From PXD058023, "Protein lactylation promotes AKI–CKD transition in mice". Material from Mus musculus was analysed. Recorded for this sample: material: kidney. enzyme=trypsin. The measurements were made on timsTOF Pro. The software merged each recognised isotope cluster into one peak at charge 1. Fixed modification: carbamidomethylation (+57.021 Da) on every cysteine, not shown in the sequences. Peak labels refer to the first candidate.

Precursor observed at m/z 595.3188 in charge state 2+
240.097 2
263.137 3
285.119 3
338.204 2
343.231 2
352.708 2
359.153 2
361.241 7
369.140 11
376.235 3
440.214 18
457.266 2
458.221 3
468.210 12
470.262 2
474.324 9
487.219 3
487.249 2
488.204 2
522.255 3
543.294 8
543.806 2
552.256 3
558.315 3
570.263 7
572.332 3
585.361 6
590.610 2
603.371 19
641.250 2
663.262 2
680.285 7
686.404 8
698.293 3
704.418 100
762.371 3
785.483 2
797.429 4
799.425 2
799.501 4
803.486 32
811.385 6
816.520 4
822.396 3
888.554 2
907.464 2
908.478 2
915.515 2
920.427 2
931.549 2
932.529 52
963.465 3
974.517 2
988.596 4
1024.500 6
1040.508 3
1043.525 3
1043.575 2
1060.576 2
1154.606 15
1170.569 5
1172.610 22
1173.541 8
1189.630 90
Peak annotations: 361.241 is y2 +K[+86.0368]K; 474.324 is y3 +L; 603.371 is y4 +E; 704.418 is y5 +T; 803.486 is y6 +V; 932.529 is y7 +E; 1060.576 is y8 +Q; 1043.525 is b8; 343.231 is y2-H2O; 585.361 is y4-H2O; 686.404 is y5-H2O; 785.483 is y6-H2O; 240.097 is b2-H2O; 369.140 is b3-H2O; 468.210 is b4-H2O; 698.293 is b6-H2O; 811.385 is b7-H2O; 359.153 is a3; 1189.630 is parent; 457.266 is internal ELK[+86.0368]; 458.221 is internal QEVT; 558.315 is internal TELK[+86.0368]
Call: EQEVTELK[+86.0368]K (probable, 90%)
Modified residues: hydroxyisobutyrylation on K8 | Chemical formula: C51H88N12O20 | Matched intensity: 67% | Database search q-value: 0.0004 | Source protein: Myosin-14 (Myh14, Q6URW6) | Protein's organism: Mus musculus | Order not shown by the fragments: none